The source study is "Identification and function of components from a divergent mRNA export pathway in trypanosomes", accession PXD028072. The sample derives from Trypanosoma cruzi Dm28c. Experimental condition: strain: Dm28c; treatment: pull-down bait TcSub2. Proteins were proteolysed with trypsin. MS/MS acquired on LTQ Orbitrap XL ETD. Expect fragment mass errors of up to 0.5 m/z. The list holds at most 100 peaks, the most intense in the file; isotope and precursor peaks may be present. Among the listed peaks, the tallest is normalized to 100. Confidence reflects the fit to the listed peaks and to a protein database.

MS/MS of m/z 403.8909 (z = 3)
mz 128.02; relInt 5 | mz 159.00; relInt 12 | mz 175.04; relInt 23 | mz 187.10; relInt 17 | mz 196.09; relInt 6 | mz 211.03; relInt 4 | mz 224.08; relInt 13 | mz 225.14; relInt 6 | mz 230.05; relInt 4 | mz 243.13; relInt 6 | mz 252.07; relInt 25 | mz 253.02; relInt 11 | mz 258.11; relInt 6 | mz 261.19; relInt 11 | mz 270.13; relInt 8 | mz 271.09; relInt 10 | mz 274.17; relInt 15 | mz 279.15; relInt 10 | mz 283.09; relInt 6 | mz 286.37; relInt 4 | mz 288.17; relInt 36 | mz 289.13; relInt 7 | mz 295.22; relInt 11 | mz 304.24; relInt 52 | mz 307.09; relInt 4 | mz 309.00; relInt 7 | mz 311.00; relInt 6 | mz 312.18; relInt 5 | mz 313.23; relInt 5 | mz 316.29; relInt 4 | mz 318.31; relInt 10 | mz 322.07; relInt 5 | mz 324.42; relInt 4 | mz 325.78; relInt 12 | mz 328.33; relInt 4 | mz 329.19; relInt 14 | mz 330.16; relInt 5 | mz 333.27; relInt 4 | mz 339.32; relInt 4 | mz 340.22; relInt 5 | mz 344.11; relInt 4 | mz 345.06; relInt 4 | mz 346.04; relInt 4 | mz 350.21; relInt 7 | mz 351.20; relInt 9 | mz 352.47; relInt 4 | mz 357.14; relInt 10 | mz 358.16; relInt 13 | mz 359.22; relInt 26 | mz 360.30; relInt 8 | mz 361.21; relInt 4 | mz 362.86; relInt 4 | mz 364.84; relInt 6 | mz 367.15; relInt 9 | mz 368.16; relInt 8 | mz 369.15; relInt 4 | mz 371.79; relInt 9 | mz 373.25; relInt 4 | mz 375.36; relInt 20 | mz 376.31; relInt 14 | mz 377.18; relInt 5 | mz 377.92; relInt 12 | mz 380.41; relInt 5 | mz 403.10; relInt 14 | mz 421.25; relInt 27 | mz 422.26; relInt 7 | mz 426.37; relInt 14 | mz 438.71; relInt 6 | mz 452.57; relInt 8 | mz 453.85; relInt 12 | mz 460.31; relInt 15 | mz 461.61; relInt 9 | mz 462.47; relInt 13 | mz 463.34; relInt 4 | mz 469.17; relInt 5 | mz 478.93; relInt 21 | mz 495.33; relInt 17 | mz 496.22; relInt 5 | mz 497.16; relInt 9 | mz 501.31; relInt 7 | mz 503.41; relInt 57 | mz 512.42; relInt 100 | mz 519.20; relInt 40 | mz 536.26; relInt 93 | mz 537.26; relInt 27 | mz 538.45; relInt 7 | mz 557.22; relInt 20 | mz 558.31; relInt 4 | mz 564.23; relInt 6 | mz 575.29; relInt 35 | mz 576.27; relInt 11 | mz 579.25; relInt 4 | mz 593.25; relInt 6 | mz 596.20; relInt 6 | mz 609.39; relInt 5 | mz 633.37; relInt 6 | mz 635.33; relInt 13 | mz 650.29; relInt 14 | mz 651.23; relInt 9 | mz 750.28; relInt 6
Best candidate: DAVHLVDTALR
Reliability: very high, 99%
Modified residues: none | Elemental formula: C52H88N16O17 | Error: -0.4 ppm | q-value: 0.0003 | Taxon: Trypanosoma cruzi | Precursor neutral mass: 1208.651 Da
Explained peaks:
- 175.04: y1
- 288.17: y2
- 359.22: y3
- 460.31: y4
- 575.29: y5
- 512.42: y9^2
- 187.10: b2
- 536.26: b5
- 635.33: b6
- 318.31: b6^2
- 750.28: b7
- 426.37: b8^2
- 270.13: y2-H2O
- 503.41: y9-H2O^2
- 258.11: a3
- 360.30: y3+i
- 537.26: b5+i
- 576.27: y5+i